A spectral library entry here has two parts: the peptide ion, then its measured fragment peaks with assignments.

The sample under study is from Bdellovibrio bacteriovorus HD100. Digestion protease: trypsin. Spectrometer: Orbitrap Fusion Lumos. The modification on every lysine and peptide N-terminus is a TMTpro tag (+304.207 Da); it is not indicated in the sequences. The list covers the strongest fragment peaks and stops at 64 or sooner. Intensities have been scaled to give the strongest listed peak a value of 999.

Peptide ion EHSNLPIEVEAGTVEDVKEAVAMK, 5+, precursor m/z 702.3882
201.123	54	internal-TV
226.822	999	?
229.118	54	internal-EV
305.215	128	cleaved tag
329.678	52	b3 2+
335.371	45	?
340.186	133	internal-PIE
363.701	42	?
377.694	113	b4-H2O 2+
386.698	327	b4 2+
388.288	209	?
394.742	48	?
429.242	86	?
439.254	74	internal-PIEV
441.911	78	?
443.240	501	b5 2+
451.319	635	y1
461.302	69	?
484.925	119	?
491.767	151	b6 2+
508.603	60	?
548.307	289	b7 2+
562.349	217	internal-KE
578.982	146	?
582.360	410	y2
588.316	58	?
598.833	124	?
612.829	842	b8 2+
633.387	119	internal-KEA
647.406	110	internal-DVK
653.399	562	y3
662.363	508	b9 2+
692.927	116	y7 2+
726.885	570	b10 2+
752.466	216	y4
762.402	285	b11 2+
772.391	130	b4
776.453	242	?
790.913	187	b12 2+
799.974	151	y9 2+
823.505	64	y5
832.428	335	b13-H2O 2+
841.441	60	b13 2+
847.483	53	?
864.498	147	y10 2+
865.001	204	y10 2+ isotope
885.473	466	b5
905.491	127	?
1005.560	49	?
1013.004	93	b16 2+
1096.617	62	?
1253.735	50	?
1624.415	41	?
2101.593	49	?
2981.908	179	?
3155.366	55	?
3337.835	73	?
Match confidence: secure

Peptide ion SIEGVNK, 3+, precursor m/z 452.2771
217.139	32	?
226.818	280	?
226.833	37	?
227.102	61	?
230.170	106	?
230.663	42	?
233.180	41	?
253.666	67	?
305.214	358	cleaved tag
322.241	28	?
340.186	36	?
370.172	25	?
374.235	52	?
388.255	41	?
388.287	200	?
392.246	458	b1
424.286	103	?
433.272	173	?
435.298	58	?
442.273	71	?
461.304	125	?
477.336	119	a2
487.319	69	b2-H2O
505.330	387	b2
521.288	83	?
533.327	32	?
548.335	173	y2-NH3
561.335	46	?
564.402	62	?
565.362	705	y2
576.328	101	?
606.378	53	a3
634.371	269	b3
673.383	78	b4-H2O
677.487	51	?
690.393	50	?
691.394	999	b4
721.453	42	y4
742.423	56	?
746.435	32	?
762.467	48	a5
790.380	30	?
790.463	62	b5
849.790	24	?
1155.765	30	?
1352.046	20	?
Match confidence: probable

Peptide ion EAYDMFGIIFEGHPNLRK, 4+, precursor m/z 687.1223
120.080	386	Imm-F
205.097	35	internal-FG
226.808	28	?
226.821	460	?
233.179	34	?
279.097	48	internal-YD
305.214	55	cleaved tag
356.070	33	?
360.027	36	?
361.025	68	?
388.285	34	?
392.195	44	?
418.298	32	?
430.088	49	?
432.086	40	?
434.254	102	b1
451.319	169	y1
460.245	41	?
466.303	118	y5 2+
467.935	39	y9 3+
468.267	65	y9 3+ isotope
505.293	204	b2
505.961	34	?
531.251	43	?
534.831	59	y6 2+
559.759	38	?
563.343	412	y7 2+
564.402	82	?
618.858	44	y8-H2O 2+
619.359	60	y8-H2O 2+ isotope
627.863	291	y8 2+
668.354	103	b3
692.458	35	?
701.397	697	y9 2+
749.428	44	y10-NH3 2+
757.939	484	y10 2+
782.380	56	?
783.382	999	b4
814.480	66	y11 2+
842.991	284	y12 2+
886.426	45	a5
914.421	582	b5
914.571	66	y5-NH3
916.524	47	y13 2+
917.029	83	y13 2+ isotope
919.489	38	?
931.599	158	y5
965.541	32	?
1061.494	72	b6
1094.577	32	?
1117.504	32	?
1118.510	493	b7
1231.592	58	b8
1240.651	64	?
1241.652	141	?
1247.669	43	?
1254.722	30	y8
1353.737	50	?
1354.737	71	?
1358.746	40	?
1523.855	34	?
1524.851	46	?
1525.834	50	?
2340.043	32	?
Match confidence: secure

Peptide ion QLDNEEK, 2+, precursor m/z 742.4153
226.822	375	?
230.170	147	?
232.177	61	?
233.178	81	?
248.193	29	?
299.060	29	?
305.214	196	cleaved tag
322.242	21	?
359.029	24	?
387.287	19	?
388.288	81	?
405.278	117	a1
421.243	24	?
432.267	20	?
433.273	558	b1
451.320	327	y1
477.074	26	?
518.360	59	a2
519.242	21	?
546.357	174	b2
549.371	26	?
562.354	18	y2-H2O
580.362	237	y2
661.383	555	b3
662.313	26	?
667.330	18	?
668.325	25	?
678.409	31	?
709.404	121	y3
719.417	25	?
733.408	94	parent-H2O 2+
733.902	232	parent-NH3 2+
745.438	25	?
775.425	162	b4
805.436	21	y4-H2O
806.419	21	y4-NH3
823.447	416	y4
872.372	20	?
876.478	64	a5
890.422	40	?
895.432	30	?
904.469	270	b5
921.446	25	y5-NH3
938.471	282	y5
1005.519	45	a6
1033.511	278	b6
1051.553	354	y6
1090.518	35	?
1098.546	24	?
1155.932	19	?
1161.560	43	?
1162.592	42	?
1163.548	23	?
1179.620	137	?
1222.809	20	?
1251.651	111	?
1254.660	98	?
1288.636	21	?
1293.670	50	?
1305.665	182	?
1311.682	137	?
1322.689	999	?
1327.704	506	?
1328.707	522	?
Match confidence: secure

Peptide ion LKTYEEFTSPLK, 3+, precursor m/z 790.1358
226.821	296	?
230.169	139	?
232.176	57	?
233.179	146	?
305.214	142	cleaved tag
331.231	124	y3 2+
388.287	59	?
390.303	61	a1
418.297	175	b1
425.803	93	b2 2+
451.319	611	y1
476.327	121	b3 2+
500.319	81	?
543.860	93	?
548.371	70	?
557.858	168	b4 2+
564.403	175	y2
608.384	64	?
622.379	301	b5 2+
661.455	999	y3
672.903	130	?
686.399	68	?
686.900	651	b6 2+
729.090	106	?
746.437	186	?
748.487	425	y4
760.434	357	b7 2+
784.132	70	parent-H2O 3+
800.127	241	?
801.953	158	b8-H2O 2+
810.958	328	b8 2+
836.463	103	?
837.822	117	?
845.468	213	b9-H2O 2+
849.534	273	y5
854.474	234	b9 2+
976.053	63	y11 2+
996.602	151	y6
1032.592	63	?
1068.613	53	?
1070.116	53	?
1082.620	60	?
1095.125	57	?
1104.131	572	?
1106.637	245	?
1107.140	373	?
1125.643	89	y7
1211.661	55	?
1212.662	57	?
1243.747	54	b5
1254.690	66	y8
1359.726	52	?
1372.802	79	b6
1417.757	93	y9
1460.765	51	?
1518.804	70	y10
1519.829	71	?
1547.801	72	?
1707.951	72	b9
2046.120	162	?
2048.119	162	?
2056.147	86	?
2058.171	75	?
2060.145	80	?
Match confidence: secure

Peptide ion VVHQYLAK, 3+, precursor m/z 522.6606
110.071	349	Imm-H
226.818	168	?
230.170	53	?
233.180	37	?
246.123	32	?
247.108	44	?
249.159	24	?
264.135	88	internal-QY-CO
266.125	61	internal-HQ
290.184	20	?
292.129	53	internal-QY
305.213	84	cleaved tag
320.709	351	b3 2+
329.222	445	?
370.740	182	?
376.288	100	a1
384.738	895	b4 2+
388.288	43	?
404.283	455	b1
443.759	111	?
451.320	387	y1
452.272	111	?
454.781	54	?
457.757	29	b5-NH3 2+
466.270	188	b5 2+
475.358	48	a2
502.350	34	?
503.351	999	b2
514.798	43	?
516.986	45	parent-NH3 3+
607.333	22	?
612.357	23	?
612.415	165	a3
635.441	400	y3
639.413	19	?
640.410	538	b3
657.438	20	?
702.445	48	?
702.930	76	?
703.921	24	?
705.440	19	?
768.469	38	b4
798.505	260	y4
847.197	15	?
883.539	53	?
884.524	76	?
888.543	21	?
909.540	46	y5-NH3
922.510	14	?
926.564	50	y5
931.537	36	b5
1110.821	14	?
1241.711	17	?
1242.748	31	?
1243.724	38	?
1245.691	21	?
1252.764	22	?
Match confidence: secure